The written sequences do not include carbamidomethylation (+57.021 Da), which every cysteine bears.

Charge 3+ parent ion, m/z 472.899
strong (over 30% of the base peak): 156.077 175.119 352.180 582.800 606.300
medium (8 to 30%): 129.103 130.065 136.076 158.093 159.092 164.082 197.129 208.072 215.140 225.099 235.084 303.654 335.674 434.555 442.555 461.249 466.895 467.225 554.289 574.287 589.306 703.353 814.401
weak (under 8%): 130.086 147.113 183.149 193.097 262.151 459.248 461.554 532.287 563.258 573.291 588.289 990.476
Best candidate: DHGYISREFHR [0.99]
Mods: none | Chemical formula: C62H89N21O18 | Calculated mass: 1415.6694 Da | Intensity explained: 47% | Cleavages seen: 6 of 10 | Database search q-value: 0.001 | Protein: Alpha-crystallin A chain (CRYAA, P02489) | Position in protein: 106-116 | Protein's organism: Homo sapiens | Observed mass: 1415.675 Da | Peptide ends: one end was not made by the enzyme | Stretches of unproven order: Y4-R7, F9-H10
Peak annotations: 582.80: y9^2; 175.12: y1; 225.10: a2; 434.56: y10^3; 467.23: precursor-17^3; 466.90: precursor-18^3; 554.29: y8^2; 136.08: imm. Y; 574.29: y9-17^2; 158.09: y1-17; 235.08: b2-18; 814.40: y6-17; 588.29: y4; 459.25: y3

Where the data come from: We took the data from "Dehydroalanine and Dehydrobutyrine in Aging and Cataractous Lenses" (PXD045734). Sample from Homo sapiens. Experimental condition: material: lens fiber cells; extract: urea-insoluble fraction; lens region: outer nucleus. The proteins underwent trypsin digestion. The instrument was Q Exactive, and the fragmentation method was HCD.